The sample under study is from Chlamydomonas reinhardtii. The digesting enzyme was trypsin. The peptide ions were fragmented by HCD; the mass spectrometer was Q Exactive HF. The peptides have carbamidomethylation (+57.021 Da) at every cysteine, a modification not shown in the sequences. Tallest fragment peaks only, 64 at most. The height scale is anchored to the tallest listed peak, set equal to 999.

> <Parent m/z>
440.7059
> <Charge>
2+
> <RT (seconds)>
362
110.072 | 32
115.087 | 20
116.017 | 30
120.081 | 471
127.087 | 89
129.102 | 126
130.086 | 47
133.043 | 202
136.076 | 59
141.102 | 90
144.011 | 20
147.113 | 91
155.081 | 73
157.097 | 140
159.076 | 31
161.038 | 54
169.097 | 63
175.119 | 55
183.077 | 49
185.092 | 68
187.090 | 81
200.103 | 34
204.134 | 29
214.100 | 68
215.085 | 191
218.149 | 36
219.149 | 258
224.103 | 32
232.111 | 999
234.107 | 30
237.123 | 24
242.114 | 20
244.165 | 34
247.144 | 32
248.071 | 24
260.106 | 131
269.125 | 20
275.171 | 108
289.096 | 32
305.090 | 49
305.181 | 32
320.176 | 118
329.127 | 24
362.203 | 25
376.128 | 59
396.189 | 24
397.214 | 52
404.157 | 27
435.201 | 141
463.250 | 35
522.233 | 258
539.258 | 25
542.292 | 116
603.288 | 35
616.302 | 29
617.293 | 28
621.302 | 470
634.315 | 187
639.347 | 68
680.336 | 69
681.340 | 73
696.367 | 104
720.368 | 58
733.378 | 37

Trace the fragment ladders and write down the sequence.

Charge 2+ and m/z 440.7059 put the neutral mass of the precursor at 879.397 Da.

Start at 19.018 (water plus a proton) and follow the y series from the C-terminus:
y1 147.113: +128.095 = K
y2 218.149: +71.036 = A
y3 275.171: +57.022 = G
y4 435.201: +160.030 = C(+57.02)
y5 522.233: +87.032 = S
y6 621.302: +99.069 = V
y7 720.368: +99.066 = V
The whole peptide (MH+) lies 160.04 above the last y ion, matching C(+57.02)

The matched sequence, CVVSCGAK, has a theoretical mass of 879.394 Da.

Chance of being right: 99%
What each peak is:
y1 147.11
y2 218.15
y3 275.17
y4 435.20
y5 522.23
y6 621.30
y7 720.37
b2 260.11
y1-H2O 129.10
y1-NH3 130.09
y6-H2O 603.29
a1 133.04
a2 232.11
internal-SC 248.07
internal-CGA 289.10
internal-SCG 305.09
internal-SCGA 376.13
internal-VSCG 404.16